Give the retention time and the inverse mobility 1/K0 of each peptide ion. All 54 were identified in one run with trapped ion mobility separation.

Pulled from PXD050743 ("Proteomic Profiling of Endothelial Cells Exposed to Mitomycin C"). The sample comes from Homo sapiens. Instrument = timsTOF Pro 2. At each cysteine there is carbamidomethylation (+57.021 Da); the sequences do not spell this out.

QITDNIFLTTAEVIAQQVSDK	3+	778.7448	63.6	0.979
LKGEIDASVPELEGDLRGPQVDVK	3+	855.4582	40.1	1.044
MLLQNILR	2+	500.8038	46.1	0.858
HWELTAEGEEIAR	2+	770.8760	26.5	1.018
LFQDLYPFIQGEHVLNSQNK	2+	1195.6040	53.7	1.393
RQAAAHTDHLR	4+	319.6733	5.0	0.673
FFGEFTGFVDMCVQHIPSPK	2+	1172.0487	56.6	1.355
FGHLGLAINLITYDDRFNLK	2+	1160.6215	54.9	1.375
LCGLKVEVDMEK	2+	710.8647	27.2	1.008
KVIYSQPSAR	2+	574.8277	8.4	0.904
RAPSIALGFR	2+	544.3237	26.3	0.873
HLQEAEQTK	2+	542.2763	5.4	0.859
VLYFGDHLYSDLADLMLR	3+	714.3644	61.5	0.956
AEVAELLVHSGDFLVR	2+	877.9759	52.9	1.128
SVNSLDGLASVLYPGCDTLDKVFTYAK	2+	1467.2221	61.0	1.463
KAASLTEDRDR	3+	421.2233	5.8	0.758
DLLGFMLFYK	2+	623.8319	62.7	0.934
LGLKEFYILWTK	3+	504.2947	56.3	0.774
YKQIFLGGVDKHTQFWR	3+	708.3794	32.5	0.898
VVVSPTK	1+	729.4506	7.1	1.017
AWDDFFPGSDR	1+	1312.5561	43.7	1.554
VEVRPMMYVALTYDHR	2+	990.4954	39.5	1.173
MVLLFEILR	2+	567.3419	62.1	0.884
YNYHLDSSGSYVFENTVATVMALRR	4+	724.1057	57.2	0.945
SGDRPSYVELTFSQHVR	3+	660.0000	27.2	0.928
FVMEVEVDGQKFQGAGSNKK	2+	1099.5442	27.9	1.279
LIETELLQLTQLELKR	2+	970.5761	57.7	1.244
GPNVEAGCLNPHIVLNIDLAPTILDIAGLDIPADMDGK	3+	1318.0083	63.5	1.180
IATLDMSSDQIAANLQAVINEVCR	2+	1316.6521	62.3	1.334
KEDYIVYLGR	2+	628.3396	26.8	0.921
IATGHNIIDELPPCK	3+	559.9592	29.3	0.767
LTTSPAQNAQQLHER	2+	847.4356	11.5	1.076
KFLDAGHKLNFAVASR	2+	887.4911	25.4	1.115
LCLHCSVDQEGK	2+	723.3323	12.2	0.980
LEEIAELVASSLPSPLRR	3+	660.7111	59.2	0.964
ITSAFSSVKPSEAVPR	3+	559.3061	24.0	0.808
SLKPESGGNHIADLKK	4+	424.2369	9.8	0.719
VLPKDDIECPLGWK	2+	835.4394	34.8	1.065
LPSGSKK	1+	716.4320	6.5	1.019
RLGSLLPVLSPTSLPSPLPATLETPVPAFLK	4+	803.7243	62.6	1.078
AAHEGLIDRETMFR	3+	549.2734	22.0	0.823
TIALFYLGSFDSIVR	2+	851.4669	62.0	1.137
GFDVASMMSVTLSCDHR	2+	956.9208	51.2	1.193
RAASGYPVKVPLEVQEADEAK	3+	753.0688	27.0	0.914
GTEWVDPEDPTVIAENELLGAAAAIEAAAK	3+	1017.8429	64.0	1.178
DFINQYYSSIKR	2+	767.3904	32.1	1.022
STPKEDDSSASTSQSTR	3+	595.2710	5.6	0.888
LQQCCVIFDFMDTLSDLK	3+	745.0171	63.1	0.949
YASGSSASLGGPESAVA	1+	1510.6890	22.4	1.550
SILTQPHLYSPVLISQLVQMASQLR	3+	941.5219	63.2	1.023
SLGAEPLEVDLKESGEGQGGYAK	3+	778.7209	31.9	0.955
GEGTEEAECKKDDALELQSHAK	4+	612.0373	10.9	0.871
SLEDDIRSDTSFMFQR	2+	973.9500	49.4	1.132
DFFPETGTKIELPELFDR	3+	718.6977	59.1	0.869